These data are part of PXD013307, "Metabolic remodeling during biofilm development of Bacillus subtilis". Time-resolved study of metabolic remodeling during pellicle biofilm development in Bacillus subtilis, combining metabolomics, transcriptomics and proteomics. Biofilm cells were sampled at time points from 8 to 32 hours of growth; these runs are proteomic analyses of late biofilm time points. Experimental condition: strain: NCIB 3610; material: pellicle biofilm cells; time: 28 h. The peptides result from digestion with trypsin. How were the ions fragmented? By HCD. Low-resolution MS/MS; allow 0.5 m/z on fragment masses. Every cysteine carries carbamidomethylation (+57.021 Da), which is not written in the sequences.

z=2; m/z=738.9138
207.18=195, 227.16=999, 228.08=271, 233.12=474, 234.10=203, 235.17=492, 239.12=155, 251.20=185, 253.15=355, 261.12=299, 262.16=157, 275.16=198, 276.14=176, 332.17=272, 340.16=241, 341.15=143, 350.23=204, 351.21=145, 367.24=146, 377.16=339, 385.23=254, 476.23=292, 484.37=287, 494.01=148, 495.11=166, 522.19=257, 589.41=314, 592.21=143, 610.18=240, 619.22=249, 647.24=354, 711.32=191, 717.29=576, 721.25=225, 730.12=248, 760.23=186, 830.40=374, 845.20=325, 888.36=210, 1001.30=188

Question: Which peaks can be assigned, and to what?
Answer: 276.14: y(2), 377.16: y(3), 476.23: y(4), 589.41: y(5), 717.29: y(6), 830.40: y(7), 484.37: y(8)^2, 647.24: b(6), 760.23: b(7), 888.36: b(8), 207.18: b(2)-H2O, 367.24: a(4), 619.22: a(6), 730.12: precursor-H2O^2

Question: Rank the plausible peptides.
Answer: [Gln->pyro-Glu]-QLLGDHLQIVTTR
Probability correct: 0.99

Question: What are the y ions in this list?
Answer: y2, y3, y4, y5, y6, y7 and y8.

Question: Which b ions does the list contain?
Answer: b6, b7 and b8.

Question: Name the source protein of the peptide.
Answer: Putative sigma L-dependent transcriptional regulator YqiR (yqiR, P54529), residues 186 to 198.

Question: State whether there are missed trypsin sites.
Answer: None.